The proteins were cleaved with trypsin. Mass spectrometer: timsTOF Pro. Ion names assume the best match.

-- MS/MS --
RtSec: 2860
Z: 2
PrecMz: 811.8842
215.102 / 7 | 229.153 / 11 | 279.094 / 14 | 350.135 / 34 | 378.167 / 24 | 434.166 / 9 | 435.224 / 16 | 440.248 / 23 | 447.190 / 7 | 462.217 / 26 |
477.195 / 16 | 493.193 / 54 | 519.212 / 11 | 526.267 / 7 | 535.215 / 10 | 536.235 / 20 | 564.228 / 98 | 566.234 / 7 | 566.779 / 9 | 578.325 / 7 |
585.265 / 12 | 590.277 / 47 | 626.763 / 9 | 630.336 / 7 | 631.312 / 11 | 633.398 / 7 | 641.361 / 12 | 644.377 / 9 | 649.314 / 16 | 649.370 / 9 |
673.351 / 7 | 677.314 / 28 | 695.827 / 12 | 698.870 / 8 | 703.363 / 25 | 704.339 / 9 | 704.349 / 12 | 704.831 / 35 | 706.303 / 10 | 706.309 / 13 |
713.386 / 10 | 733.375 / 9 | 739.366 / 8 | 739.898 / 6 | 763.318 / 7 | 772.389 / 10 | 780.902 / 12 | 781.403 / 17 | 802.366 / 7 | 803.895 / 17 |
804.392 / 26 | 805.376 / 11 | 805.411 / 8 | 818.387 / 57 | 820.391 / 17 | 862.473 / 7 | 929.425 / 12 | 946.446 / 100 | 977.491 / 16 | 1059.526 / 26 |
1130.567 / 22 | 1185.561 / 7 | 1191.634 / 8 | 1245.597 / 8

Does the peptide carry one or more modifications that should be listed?
No, there is none to report.

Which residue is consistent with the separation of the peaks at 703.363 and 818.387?
Gap: 115.024 | Match: aspartate (D) | Residue mass: 115.027

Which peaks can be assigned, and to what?
215.10 (b2), 279.09 (internal-YD), 350.14 (internal-YDA), 378.17 (b3), 462.22 (y4), 493.19 (b4), 536.24 (a5), 564.23 (b5), 590.28 (y5), 649.31 (a6), 677.31 (b6), 695.83 (y12-H2O²⁺), 703.36 (y6), 704.83 (y12²⁺), 805.38 (b7), 818.39 (y7), 929.43 (y8-NH3), 946.45 (y8), 1059.53 (y9), 1130.57 (y10), 1245.60 (y11)

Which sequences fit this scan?
DVYDAIQDLQEDAK, probability 99%

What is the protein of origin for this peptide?
YtxH domain-containing protein (FSA04_06385, A0A413GQE8), residues 35 to 48 (not unique: other genes encoding it, 1).